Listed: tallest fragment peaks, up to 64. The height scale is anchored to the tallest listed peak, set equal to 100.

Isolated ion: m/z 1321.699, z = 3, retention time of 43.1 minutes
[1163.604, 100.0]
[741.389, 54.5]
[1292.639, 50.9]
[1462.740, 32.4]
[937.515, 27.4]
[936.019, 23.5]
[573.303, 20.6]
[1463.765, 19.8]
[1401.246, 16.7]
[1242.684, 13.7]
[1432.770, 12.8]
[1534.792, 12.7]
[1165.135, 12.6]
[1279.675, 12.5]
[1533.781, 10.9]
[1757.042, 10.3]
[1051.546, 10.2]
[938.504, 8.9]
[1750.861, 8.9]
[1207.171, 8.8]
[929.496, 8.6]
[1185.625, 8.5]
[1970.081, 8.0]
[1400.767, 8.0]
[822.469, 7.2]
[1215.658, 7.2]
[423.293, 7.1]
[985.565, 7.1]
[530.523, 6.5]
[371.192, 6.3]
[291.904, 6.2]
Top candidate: LPLVIGLEQGHSSTPLLDVMLDTAGIEPEPVPAPTEAR (0.90)
Modified residues: none
Formula: C176H288N44O57S
Backbone bonds with an ion: 13 of 37
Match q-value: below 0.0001
From protein: DUF6484 domain-containing protein (MXAN_2094, Q1DAK1)
Residues: 84-121
Residues whose order the peaks leave open: L1-V4, I5-T14, P15-D18, M20-D22, P28-E29, P30-V31, P32-A33, P34-R38
Assignments:
[1163.604, 100.0] [y11]
[741.389, 54.5] [y7]
[1292.639, 50.9] [y12]
[1462.740, 32.4] [y14]
[937.515, 27.4] [y9]
[936.019, 23.5] [b18²⁺]
[573.303, 20.6] [y5]
[1463.765, 19.8] [n/a]
[1401.246, 16.7] [n/a]
[1242.684, 13.7] [n/a]
[1432.770, 12.8] [b14]
[1534.792, 12.7] [y15 13C]
[1165.135, 12.6] [b22²⁺]
[1279.675, 12.5] [b25²⁺]
[1533.781, 10.9] [y15]
[1757.042, 10.3] [n/a]
[1051.546, 10.2] [n/a]
[938.504, 8.9] [n/a]
[1750.861, 8.9] [n/a]
[1207.171, 8.8] [n/a]
[929.496, 8.6] [n/a]
[1185.625, 8.5] [n/a]
[1970.081, 8.0] [b19]
[1400.767, 8.0] [b27²⁺]
[822.469, 7.2] [n/a]
[1215.658, 7.2] [b23²⁺]
[423.293, 7.1] [b4]
[985.565, 7.1] [b19²⁺]
[530.523, 6.5] [n/a]
[371.192, 6.3] [y7²⁺]
[291.904, 6.2] [n/a]

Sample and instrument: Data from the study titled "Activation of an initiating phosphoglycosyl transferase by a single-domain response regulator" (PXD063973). Species sampled: Myxococcus xanthus DK 1622. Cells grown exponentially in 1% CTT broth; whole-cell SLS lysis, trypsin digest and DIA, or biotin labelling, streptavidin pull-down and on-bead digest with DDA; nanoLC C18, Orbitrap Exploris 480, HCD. Recorded for this sample: strain: DK1622 background; material: cells. The sample was digested using trypsin. These are HCD spectra acquired on Orbitrap Exploris 480.